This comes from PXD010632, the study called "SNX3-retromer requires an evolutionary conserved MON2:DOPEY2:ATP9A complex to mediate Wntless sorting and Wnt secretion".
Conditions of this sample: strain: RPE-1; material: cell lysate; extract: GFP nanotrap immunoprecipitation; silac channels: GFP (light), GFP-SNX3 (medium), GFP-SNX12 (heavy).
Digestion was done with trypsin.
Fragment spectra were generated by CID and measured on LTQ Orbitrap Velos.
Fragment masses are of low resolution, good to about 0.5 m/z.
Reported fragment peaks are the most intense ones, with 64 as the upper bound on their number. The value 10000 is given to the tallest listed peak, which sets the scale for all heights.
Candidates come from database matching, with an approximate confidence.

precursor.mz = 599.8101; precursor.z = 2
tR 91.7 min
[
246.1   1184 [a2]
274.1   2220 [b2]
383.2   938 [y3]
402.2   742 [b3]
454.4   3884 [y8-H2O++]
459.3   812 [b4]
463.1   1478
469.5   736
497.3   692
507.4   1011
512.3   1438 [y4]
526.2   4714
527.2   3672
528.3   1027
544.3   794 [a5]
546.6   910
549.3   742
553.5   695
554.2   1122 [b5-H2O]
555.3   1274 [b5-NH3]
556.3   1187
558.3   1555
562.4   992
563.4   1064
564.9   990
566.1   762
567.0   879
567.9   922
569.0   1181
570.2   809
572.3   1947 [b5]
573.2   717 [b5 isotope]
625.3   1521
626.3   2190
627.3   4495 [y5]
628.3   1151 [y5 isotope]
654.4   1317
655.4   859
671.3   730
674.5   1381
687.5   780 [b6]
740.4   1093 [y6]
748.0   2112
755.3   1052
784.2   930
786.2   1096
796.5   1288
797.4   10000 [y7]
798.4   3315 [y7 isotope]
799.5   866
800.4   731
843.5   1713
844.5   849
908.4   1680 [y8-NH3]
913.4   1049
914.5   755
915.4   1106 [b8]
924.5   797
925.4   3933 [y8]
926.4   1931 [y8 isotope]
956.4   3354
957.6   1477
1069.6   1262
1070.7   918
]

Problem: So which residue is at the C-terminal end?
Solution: R, that is, arginine.

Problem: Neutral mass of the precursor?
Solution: The neutral mass is 1197.606 Da, from (m/z − 1.00728) × 2.

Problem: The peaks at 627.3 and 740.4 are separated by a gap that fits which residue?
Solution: A difference of 113.1 is observed; it matches leucine or isoleucine (L/I), residue mass 113.1.

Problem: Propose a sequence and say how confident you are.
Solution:
1. SWQGLDEVVR[+10.0083] | very high

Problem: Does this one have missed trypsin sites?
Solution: Zero.

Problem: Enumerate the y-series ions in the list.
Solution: y3, y4, y5, y6, y7 and y8.

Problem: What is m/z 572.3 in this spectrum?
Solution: The identity of the m/z 572.3 peak is b5: the first 5 residues (SWQGL), charge 1+.

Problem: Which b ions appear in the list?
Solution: b2, b3, b4, b5, b6 and b8.